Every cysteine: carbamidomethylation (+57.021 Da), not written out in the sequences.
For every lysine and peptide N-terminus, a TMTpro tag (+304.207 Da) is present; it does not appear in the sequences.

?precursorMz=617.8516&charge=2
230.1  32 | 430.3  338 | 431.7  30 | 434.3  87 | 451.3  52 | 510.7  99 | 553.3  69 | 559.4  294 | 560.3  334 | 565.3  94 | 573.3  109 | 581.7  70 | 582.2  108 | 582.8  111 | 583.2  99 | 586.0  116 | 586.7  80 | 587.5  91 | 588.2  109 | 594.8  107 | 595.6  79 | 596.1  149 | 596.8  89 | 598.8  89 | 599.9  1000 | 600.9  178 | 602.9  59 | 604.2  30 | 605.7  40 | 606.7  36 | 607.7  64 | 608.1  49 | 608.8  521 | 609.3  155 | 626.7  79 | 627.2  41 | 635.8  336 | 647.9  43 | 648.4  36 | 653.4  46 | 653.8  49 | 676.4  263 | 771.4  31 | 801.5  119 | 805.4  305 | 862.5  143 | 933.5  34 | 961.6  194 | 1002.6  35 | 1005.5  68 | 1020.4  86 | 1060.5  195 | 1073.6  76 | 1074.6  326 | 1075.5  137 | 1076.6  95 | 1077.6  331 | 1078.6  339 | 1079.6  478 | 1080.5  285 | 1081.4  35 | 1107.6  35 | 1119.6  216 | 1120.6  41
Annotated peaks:
y(4)	430.3
b(1)	434.3
y(5)	559.4
prec-H2O++	608.8
a(3)	648.4
b(3)	676.4
y(7)	801.5
b(4)	805.4
b(5)	862.5
a(6)	933.5
b(6)	961.6
b(7)	1060.5
Interpretation: ELEEGVVR
ID confidence: 0.99
Formula: C47[13C]7H92N12[15N]2O18; Monoisotopic mass: 1233.6890 Da; Error: -0.3 ppm; Intensity explained: 27%; From protein: Copper chaperone (KY5_6950, A0A291QK67); Neutral mass: 1233.689 Da

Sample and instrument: Sample: Streptomyces formicae. The sample: material: whole-cell biomass; medium: SFM agar; time: 5 days growth. Proteins were cut into peptides with trypsin. Setup: Orbitrap Eclipse, CID. Fragment masses are of low resolution, good to about 0.5 m/z.